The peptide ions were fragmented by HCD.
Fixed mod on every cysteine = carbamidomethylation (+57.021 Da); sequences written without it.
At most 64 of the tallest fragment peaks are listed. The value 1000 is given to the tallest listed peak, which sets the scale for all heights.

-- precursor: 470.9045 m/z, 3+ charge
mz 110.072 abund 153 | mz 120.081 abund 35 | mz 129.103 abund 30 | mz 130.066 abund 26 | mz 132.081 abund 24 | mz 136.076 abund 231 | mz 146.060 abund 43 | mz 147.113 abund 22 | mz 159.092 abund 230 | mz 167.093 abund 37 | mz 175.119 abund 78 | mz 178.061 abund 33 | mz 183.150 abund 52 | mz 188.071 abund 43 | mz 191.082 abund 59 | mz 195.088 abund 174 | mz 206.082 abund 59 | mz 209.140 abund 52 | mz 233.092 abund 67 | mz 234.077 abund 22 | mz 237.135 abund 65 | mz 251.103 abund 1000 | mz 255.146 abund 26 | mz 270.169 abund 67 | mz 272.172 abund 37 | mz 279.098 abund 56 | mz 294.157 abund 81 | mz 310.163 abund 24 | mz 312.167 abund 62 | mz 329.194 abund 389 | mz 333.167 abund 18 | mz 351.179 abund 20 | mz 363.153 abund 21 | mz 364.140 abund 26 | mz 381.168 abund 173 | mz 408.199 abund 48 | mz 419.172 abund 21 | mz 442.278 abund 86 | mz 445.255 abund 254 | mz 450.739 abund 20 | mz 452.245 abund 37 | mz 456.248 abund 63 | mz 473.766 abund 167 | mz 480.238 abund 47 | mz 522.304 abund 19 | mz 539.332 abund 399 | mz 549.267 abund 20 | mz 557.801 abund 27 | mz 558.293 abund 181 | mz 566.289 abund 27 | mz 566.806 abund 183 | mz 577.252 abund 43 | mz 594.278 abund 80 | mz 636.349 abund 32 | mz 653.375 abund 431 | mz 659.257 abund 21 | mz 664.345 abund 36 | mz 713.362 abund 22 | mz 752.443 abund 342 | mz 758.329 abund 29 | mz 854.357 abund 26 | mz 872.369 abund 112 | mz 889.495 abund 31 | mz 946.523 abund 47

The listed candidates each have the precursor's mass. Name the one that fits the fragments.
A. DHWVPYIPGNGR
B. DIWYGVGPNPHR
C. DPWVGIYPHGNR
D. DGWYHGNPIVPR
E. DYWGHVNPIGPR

DYWGHVNPIGPR, candidate E.

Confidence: very strong
Fragment matches: 110.07 -> imm. H; 136.08 -> imm. Y; 159.09 -> imm. W; 167.09 -> internal GH-CO; 175.12 -> y1+; 195.09 -> internal GH; 209.14 -> internal HV-CO; 237.14 -> internal HV; 251.10 -> a2+; 255.15 -> y2-NH3+; 270.17 -> y5++; 272.17 -> y2+; 279.10 -> b2+; 294.16 -> internal GHV; 312.17 -> y3-NH3+; 329.19 -> y3+; 351.18 -> internal HVN; 381.17 -> internal WGH; 408.20 -> internal GHVN; 442.28 -> y4+; 445.26 -> y8++; 473.77 -> y9++; 480.24 -> internal WGHV; 522.30 -> y5-NH3+; 539.33 -> y5+; 558.29 -> y10-NH3++; 566.81 -> y10++; 636.35 -> y6-NH3+; 653.38 -> y6+; 659.26 -> b5+; 752.44 -> y7+; 758.33 -> b6+; 854.36 -> b7-H2O+; 872.37 -> b7+; 889.50 -> y8+; 946.52 -> y9+